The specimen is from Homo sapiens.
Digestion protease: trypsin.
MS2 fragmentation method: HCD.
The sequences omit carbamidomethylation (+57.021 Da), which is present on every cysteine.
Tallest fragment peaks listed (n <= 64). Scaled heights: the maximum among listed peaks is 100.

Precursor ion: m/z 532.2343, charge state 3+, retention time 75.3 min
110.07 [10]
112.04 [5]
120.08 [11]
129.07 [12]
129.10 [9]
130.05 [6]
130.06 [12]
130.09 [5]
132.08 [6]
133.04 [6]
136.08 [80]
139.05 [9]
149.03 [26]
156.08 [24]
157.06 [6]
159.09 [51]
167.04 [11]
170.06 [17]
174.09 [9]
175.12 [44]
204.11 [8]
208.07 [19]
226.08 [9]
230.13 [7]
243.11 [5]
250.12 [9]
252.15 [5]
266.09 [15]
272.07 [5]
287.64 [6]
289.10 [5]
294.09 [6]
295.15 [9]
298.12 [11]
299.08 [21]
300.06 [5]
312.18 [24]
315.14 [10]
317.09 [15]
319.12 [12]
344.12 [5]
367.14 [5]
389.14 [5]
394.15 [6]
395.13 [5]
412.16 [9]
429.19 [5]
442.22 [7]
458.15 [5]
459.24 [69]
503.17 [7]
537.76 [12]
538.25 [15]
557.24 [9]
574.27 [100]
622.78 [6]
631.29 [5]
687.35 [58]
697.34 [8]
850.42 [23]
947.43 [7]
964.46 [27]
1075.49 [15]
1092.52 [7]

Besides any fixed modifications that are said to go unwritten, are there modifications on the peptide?
Yes, this peptide has acetylation on the N-terminus.

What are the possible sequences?
[Acetyl]-NCWQNYLDFHR, very high

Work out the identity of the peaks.
574.27  y4
136.08  imm Y
459.24  y3
687.35  y5
159.09  imm W
175.12  y1
964.46  y7
312.18  y2
850.42  y6
299.08  b2-H2O
538.25  y8-NH3++
317.09  b2
1075.49  y8-NH3
129.07  a1
537.76  y8-H2O++
120.08  imm F
110.07  imm H
315.14  internal WQ
295.15  y2-NH3
557.24  y4-NH3
1092.52  y8
503.17  b3
442.22  y3-NH3
947.43  y7-NH3
230.13  y3++
287.64  y4++
133.04  imm C(cam)
157.06  b1
300.06  b2-NH3
631.29  y9-NH3++
429.19  internal WQN
289.10  a2
243.11  internal QN

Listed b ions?
b1, b2 and b3.

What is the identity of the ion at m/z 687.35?
It is y5 at m/z 687.35: the last 5 residues (LDFHR), charge 1+.

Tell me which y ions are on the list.
y1, y2, y3, y4, y5, y6, y7 and y8.